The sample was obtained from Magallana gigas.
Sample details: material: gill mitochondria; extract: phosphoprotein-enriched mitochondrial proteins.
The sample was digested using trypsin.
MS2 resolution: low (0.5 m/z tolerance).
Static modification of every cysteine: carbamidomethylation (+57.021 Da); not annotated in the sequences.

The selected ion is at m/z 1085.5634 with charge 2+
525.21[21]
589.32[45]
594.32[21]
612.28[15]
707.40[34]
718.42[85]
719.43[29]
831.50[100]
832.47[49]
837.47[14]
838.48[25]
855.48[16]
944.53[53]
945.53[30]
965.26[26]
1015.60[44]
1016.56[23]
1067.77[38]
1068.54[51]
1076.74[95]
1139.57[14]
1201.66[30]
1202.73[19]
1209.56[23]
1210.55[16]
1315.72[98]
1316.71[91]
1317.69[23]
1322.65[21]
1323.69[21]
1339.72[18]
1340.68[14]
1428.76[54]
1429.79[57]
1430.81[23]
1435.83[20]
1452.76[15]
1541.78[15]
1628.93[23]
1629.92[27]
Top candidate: QLAGGDSLINDAAIIEWANAK - confident
Theoretical neutral mass: 2169.1066 Da | Cleavages seen: 11 of 20 | Residues the ladder does not order: Q1-L2, A3-D6, D11-A12, W17-K21
Fragment assignments:
y_7: 831.50
y_12: 1315.72
prec-H2O(2+): 1076.74
y_12 isotope: 1316.71
y_6: 718.42
y_13 isotope: 1429.79
y_13: 1428.76
y_8: 944.53
y_7 isotope: 832.47
y_5: 589.32
y_9: 1015.60
y_11: 1201.66
y_8 isotope: 945.53
y_6 isotope: 719.43
y_15 isotope: 1629.92
y_19(2+): 965.26
b_9-NH3: 838.48
b_13-NH3: 1209.56
y_9 isotope: 1016.56
y_15: 1628.93
b_14-NH3: 1322.65
b_14-NH3 isotope: 1323.69
b_6-NH3: 525.21
b_15-NH3: 1435.83
y_11 isotope: 1202.73
b_14: 1339.72
b_13-NH3 isotope: 1210.55
b_9: 855.48
b_7-NH3: 612.28
b_15: 1452.76
y_14: 1541.78
b_9-H2O: 837.47
b_14 isotope: 1340.68